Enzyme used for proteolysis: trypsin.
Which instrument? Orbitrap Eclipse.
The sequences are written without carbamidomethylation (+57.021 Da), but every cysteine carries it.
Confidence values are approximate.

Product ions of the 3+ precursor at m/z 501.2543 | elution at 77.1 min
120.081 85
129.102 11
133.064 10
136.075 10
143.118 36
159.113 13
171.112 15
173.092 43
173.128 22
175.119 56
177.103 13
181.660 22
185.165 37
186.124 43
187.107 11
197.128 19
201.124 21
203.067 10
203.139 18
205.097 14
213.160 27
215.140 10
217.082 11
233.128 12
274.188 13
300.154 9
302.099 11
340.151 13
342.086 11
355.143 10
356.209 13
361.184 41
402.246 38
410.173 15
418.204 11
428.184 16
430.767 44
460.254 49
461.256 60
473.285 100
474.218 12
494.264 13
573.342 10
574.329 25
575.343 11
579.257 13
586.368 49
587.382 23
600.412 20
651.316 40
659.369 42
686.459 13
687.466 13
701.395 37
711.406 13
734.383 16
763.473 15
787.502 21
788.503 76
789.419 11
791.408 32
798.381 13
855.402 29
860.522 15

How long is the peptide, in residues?
14 amino acid residues.

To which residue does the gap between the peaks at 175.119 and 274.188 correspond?
A residue mass of 99.068, that of valine (V), matches the observed gap of 99.069.

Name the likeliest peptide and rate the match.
{"AVEDEGLSDLAQVR": "99%"}

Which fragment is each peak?
a2 = 143.118 | b2 = 171.112 | y1 = 175.119 | y2 = 274.188 | b3 = 300.154 | int(DEG) = 302.099 | y3 = 402.246 | y4 = 473.285 | y5 = 586.368 | y6 = 701.395

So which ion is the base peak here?
m/z 473.285 is assigned as y4, that is, the last 4 residues (AQVR), charge 1+.